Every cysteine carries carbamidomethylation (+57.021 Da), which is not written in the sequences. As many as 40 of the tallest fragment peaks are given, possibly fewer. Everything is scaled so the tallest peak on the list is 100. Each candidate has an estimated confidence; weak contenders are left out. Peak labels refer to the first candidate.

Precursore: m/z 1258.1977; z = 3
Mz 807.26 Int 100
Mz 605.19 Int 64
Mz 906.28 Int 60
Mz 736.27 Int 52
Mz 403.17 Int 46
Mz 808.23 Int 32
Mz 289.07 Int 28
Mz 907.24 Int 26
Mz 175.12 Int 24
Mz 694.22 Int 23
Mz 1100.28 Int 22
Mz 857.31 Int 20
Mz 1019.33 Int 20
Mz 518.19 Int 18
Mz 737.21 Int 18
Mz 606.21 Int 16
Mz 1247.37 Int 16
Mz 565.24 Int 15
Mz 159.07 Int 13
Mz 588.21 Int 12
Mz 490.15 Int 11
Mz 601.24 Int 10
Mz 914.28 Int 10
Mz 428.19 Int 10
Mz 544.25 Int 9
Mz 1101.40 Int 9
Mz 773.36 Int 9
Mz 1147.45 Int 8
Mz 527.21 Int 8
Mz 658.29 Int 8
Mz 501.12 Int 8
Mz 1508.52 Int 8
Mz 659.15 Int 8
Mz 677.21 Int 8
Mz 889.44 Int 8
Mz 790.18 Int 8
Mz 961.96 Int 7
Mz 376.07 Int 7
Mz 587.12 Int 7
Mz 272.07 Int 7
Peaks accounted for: 175.12 is y(1); 289.07 is y(2); 403.17 is y(3); 518.19 is y(4); 605.19 is y(5); 736.27 is y(6); 807.26 is y(7); 906.28 is y(8); 1147.45 is y(10); 1508.52 is y(14); 428.19 is b(4); 565.24 is b(5); 694.22 is b(6); 857.31 is b(7); 914.28 is b(8); 1100.28 is b(10); 1247.37 is b(11); 961.96 is b(16) 2+; 272.07 is y(2)-NH3; 501.12 is y(4)-NH3; 587.12 is y(5)-H2O; 588.21 is y(5)-NH3; 790.18 is y(7)-NH3; 889.44 is y(8)-NH3; 677.21 is b(6)-NH3; 1019.33 is y(9) or b(17) 2+; 159.07 is imm. W; 606.21 is y(5) iso1; 737.21 is y(6) iso1; 808.23 is y(7) iso1; 907.24 is y(8) iso1; 1101.40 is b(10) iso1
Ranking:
1. VVNDHEYGGEFWCQNSDVQGGSCQIVAMSDNNR (confidence 99%)
Modifications: only the fixed ones | Theoretical neutral mass: 3771.5737 Da | Precursor mass error: -0.6 ppm | Bond coverage: 18 of 32 | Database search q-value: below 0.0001 | From protein: Uncharacterized protein (SPN3US_0182, G5DES5) | Residues: 29-61 | Taxon: Salmonella phage | Order taken from the database: V1-D4, G9-E10, W12-S16, D17-Q19, G20-C23, Q24-I25

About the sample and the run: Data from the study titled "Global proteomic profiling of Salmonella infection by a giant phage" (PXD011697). The material is from Salmonella phage SPN3US. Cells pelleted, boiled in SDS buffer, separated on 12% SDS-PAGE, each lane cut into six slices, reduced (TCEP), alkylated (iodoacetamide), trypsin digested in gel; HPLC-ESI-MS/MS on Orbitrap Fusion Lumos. Experimental condition: material: cells; medium: M9CA medium with glucose. Proteolysis was carried out with trypsin. Measured on Orbitrap Fusion Lumos. Fragment tolerance: 0.5 m/z.